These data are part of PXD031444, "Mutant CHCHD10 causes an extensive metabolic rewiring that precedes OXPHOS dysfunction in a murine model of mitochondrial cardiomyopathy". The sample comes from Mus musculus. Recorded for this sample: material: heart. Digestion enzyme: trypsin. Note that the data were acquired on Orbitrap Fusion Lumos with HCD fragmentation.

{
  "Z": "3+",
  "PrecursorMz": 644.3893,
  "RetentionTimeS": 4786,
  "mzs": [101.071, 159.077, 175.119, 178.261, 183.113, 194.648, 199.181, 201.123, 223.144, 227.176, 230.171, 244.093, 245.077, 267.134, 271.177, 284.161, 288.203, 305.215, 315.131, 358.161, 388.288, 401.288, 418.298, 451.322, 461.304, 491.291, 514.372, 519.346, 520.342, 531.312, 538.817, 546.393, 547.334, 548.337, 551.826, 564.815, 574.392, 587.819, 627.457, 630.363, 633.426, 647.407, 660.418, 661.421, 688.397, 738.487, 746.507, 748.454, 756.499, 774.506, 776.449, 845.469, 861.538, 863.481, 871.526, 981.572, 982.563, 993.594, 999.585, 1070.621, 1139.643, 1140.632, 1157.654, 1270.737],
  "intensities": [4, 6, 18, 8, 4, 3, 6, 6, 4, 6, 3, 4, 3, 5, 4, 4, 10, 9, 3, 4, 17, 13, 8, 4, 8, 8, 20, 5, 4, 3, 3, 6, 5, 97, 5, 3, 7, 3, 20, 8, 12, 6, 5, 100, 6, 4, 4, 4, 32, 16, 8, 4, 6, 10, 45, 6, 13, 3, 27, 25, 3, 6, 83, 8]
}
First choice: DK(+304.21)LLSAQDEILLLR [high, 99%]
Modifications: a TMTpro tag on K2 | Theoretical neutral mass: 1930.1424 Da | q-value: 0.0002 | Taxon: Mus musculus | Observed mass: 1930.146 Da
Explained peaks: b3 at 661.42; b2 at 548.34; y10 at 1157.65; y7 at 871.53; y6 at 756.50; y8 at 999.59; y9 at 1070.62; y4 at 514.37; y5 at 627.46; y1 at 175.12; b4 at 774.51; y3 at 401.29; y8-NH3 at 982.56; a3 at 633.43; y2 at 288.20; whole tag at 305.22; y11 at 1270.74; y8-H2O++ at 491.29; int(K(+304.21)L) at 546.39; y8-H2O at 981.57; int(SA) at 159.08; int(LL-CO) at 199.18; int(LL) at 227.18; y10-NH3 at 1140.63; int(LS) at 201.12; b5 at 861.54; int(DEI) at 358.16; a2 at 520.34; imm Q at 101.07; a4 at 746.51; y2-NH3 at 271.18; int(QD) at 244.09; y6-H2O at 738.49; int(LS-H2O) at 183.11; y10-H2O at 1139.64; int(DE) at 245.08; b2-NH3 at 531.31; int(AQD) at 315.13